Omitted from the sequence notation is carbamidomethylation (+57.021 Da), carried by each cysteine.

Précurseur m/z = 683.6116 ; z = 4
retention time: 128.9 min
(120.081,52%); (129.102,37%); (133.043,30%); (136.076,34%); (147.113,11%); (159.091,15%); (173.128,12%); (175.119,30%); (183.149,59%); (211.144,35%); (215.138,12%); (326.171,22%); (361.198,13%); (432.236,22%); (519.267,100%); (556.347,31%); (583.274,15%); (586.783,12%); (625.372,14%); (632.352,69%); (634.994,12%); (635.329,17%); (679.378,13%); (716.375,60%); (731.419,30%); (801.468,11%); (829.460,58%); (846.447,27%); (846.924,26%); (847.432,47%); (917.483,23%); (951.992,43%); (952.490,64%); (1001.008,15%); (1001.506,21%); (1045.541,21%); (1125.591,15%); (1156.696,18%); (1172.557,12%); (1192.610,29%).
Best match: KVQSLCIPLDQEKFQADVLSAWR - firm, 99%
Modified residues: only the fixed ones | Monoisotopic mass: 2730.4163 Da | Intensity explained: 79% | Cleavages seen: 14 of 22 | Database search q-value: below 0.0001 | Source protein: Plasmalemma vesicle-associated protein (Plvap, Q91VC4) | Protein positions: 219-241 | Taxon: Mus musculus
Peak assignments: Imm-F (120.081), Imm-C(cam) (133.043), Imm-W (159.091), y1 (175.119), b2-NH3 (211.144), internal PLD (326.171), y2 (361.198), y3 (432.236), y4 (519.267), b5 (556.347), internal PLDQE (583.274), y5 (632.352), y16+++ (634.994), y16+++ M+1 (635.329), b6 (716.375), y6 (731.419), a7 (801.468), b7 (829.460), y7 (846.447), y14++ (846.924), y14++ M+1 (847.432), y8 (917.483), y16++ (951.992), y16++ M+1 (952.490), b17++ (1001.008), b17++ M+1 (1001.506), y9 (1045.541), y10 (1192.610)

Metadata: Taxonomy: Mus musculus. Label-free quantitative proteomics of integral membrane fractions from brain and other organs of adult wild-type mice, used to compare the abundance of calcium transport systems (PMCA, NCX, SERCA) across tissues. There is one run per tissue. Conditions of this sample: genotype: wild type; material: kidney; extract: integral membrane fraction (carbonate-extracted); time: adult. Enzymatic digestion was performed using trypsin.